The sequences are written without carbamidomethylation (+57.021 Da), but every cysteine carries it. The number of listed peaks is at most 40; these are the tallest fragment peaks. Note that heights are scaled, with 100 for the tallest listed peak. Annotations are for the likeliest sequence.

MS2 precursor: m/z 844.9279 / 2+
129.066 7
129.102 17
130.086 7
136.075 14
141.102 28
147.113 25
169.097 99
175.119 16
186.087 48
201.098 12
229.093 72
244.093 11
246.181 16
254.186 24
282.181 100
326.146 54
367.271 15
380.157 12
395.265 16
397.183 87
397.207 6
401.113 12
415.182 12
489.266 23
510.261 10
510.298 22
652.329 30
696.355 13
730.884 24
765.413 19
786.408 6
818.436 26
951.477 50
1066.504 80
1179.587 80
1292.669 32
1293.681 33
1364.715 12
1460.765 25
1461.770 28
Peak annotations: 129.102 y1-H2O; 130.086 y1-NH3; 136.075 Y immonium; 141.102 internal PA-CO; 147.113 y1; 169.097 internal PA; 201.098 a2; 229.093 b2; 244.093 internal NE; 246.181 y2; 282.181 internal PAI; 326.146 b3; 380.157 b4-NH3; 395.265 internal PAII; 397.183 b4; 415.182 internal IDGE; 489.266 y4; 510.261 b5; 652.329 y5; 730.884 y13^2; 765.413 y6; 951.477 y8; 1066.504 y9; 1179.587 y10; 1292.669 y11; 1293.681 y11 isotope; 1460.765 y13; 1461.770 y13 isotope
Proposed peptide: [+43.0058]-GQPAIIDGELYNEVK
ID confidence: 0.85
Lower-ranked matches: none of these [0.15]
Modified residues: carbamylation on the N-terminus | Chemical formula: C74H117N19O26 | Calculated mass: 1687.8417 Da | Mass error: -0.3 ppm | Explained intensity: 83% | Bonds covered: 11 of 14 | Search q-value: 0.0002 | From protein: Nuclear migration protein nudC (NUDC, Q9Y266) | Taxon: Homo sapiens | Neutral mass: 1687.841 Da | Stretches of unproven order: G1-Q2, G8-E9, N12-E13

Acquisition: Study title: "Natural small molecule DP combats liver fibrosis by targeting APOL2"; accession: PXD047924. Taxonomy: Homo sapiens. The sample: strain: LX-2; material: hepatic stellate cells (live-cell labeling); comparison: 10 µM DP-PT probe versus no-probe control. For digestion, trypsin was used. Note that the data were acquired on Q Exactive with HCD fragmentation.